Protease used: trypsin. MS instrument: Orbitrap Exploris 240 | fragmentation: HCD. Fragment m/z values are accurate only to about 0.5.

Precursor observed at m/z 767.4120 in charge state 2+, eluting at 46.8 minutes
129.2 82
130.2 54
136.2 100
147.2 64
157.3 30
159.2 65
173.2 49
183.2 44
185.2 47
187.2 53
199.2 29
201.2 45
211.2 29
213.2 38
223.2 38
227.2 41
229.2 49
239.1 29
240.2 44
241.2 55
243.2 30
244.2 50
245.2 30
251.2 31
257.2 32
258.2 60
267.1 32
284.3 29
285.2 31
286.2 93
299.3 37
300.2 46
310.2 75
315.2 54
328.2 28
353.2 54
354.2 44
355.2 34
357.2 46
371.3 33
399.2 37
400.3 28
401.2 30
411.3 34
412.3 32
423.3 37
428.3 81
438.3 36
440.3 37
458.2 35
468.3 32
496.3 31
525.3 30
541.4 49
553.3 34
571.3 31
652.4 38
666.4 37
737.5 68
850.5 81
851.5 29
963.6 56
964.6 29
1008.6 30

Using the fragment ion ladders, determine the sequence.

Precursor record: m/z 767.4120 | charge 2+ | neutral mass 1532.809 Da.

y-ion series, C-terminus onward, starting at 19.018 (water plus a proton):
y1 147.2: +128.2 = K/Q
y2 310.2: +163.0 = Y
y3 423.3: +113.1 = L/I
y5 666.4: +243.1 = perhaps D + K/Q, or E + N, or G + W, or R + S (order unknown)
y6 737.5: +71.1 = A
y7 850.5: +113.0 = L/I
y8 963.6: +113.1 = L/I
The last y ion falls 570.2 short of MH+, which corresponds to a gap (residues unknown)

b series, read from the N-terminus, beginning at a proton (1.007):
b2 173.2: +172.2 = perhaps A + T, or D + G (order unknown)
b3 286.2: +113.0 = L/I
b4 401.2: +115.0 = D
b5 458.2: +57.0 = G
b6 571.3: +113.1 = L/I

Result: <172.2>LDGLLLA<243.1>LY(K/Q), incomplete where a mass is shown. Leu and Ile weigh the same, so both are written L.

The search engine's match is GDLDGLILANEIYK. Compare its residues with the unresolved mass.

- GD: calculated 172.048, observed 172.2
- NE: calculated 243.086, observed 243.1
The peptide's calculated mass is 1532.809 Da.

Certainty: confident
Peak assignments:
| m/z | ion |
|---|---|
| 129.2 | y1-H2O |
| 136.2 | Imm-Y |
| 147.2 | y1 |
| 173.2 | b2 |
| 258.2 | a3 |
| 286.2 | b3 |
| 310.2 | y2 |
| 401.2 | b4 |
| 423.3 | y3 |
| 440.3 | b5-H2O |
| 458.2 | b5 |
| 571.3 | b6 |
| 666.4 | y5 |
| 737.5 | y6 |
| 850.5 | y7 |
| 851.5 | y7+i |
| 963.6 | y8 |